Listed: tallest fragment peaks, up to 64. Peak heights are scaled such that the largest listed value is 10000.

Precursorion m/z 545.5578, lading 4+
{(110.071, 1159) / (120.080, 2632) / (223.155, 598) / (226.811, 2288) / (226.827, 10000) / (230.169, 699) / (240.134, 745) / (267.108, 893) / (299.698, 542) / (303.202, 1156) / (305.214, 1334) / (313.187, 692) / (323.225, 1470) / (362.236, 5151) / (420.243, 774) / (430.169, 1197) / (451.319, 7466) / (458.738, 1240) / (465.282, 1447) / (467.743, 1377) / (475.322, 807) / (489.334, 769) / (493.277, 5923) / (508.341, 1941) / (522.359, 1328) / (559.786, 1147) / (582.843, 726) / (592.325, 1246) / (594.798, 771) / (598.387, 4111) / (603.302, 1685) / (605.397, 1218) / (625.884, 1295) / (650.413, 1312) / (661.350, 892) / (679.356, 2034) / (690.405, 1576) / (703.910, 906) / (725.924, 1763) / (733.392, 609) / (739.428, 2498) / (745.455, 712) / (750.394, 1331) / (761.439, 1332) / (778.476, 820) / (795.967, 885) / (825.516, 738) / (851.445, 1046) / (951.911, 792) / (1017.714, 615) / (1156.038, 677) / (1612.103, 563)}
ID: [TMTpro]-DATSATTTTSLGGLFK[TMTpro]
Assignment confidence: almost certain, 99%
Mods: a TMTpro tag on the N-terminus and a TMTpro tag on K16
Chemical formula: C83[13C]14H161N19[15N]4O32
Error: -0.4 ppm
Matched intensity: 28%
Order not shown by the fragments: A2-T3, T7-L11, G12-L14
Annotation: 451.319 y1, 598.387 y2, 120.080 immonium F, 679.356 b4, 305.214 cleaved tag, 750.394 b5, 592.325 b3, 851.445 b6, 661.350 b4-H2O, 420.243 b1, 825.516 y5, 299.698 y2++

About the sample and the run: Cleaved with trypsin. Measured on Orbitrap Fusion Lumos.